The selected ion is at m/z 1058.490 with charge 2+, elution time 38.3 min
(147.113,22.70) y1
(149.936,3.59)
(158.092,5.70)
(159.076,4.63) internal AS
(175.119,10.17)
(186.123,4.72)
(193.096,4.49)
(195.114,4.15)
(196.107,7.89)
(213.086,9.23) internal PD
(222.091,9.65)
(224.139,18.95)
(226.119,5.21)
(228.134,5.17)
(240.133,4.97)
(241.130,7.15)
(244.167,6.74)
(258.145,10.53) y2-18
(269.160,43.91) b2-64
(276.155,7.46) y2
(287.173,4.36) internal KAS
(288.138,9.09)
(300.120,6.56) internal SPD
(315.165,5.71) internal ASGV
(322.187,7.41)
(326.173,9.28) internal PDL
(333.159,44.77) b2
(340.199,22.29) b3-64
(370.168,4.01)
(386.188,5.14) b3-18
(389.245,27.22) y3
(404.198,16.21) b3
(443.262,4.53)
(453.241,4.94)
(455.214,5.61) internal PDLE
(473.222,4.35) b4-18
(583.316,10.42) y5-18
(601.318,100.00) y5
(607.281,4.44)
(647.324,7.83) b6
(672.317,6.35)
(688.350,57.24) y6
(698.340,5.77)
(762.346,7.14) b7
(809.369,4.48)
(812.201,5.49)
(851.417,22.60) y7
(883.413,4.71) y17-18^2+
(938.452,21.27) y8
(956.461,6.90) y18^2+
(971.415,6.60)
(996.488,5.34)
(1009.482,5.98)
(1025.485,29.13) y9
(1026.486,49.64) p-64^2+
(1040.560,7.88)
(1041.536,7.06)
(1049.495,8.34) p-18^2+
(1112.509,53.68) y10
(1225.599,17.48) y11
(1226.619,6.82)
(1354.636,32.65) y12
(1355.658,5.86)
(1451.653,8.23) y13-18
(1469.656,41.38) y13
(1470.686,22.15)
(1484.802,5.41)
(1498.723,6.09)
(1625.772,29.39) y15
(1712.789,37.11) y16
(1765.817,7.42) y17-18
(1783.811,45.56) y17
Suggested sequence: (cam)-M(ox)KASGVDELSSSYSPDLEK (high, 90%)
Formula: C88H142N22O36S | Share of listed intensity explained: 78% | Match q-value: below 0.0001 | Order taken from the database: G5-V6, P15-D16

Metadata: Source species: Phaeodactylum tricornutum. Digestion was done with trypsin. These spectra were measured on Q Exactive Plus.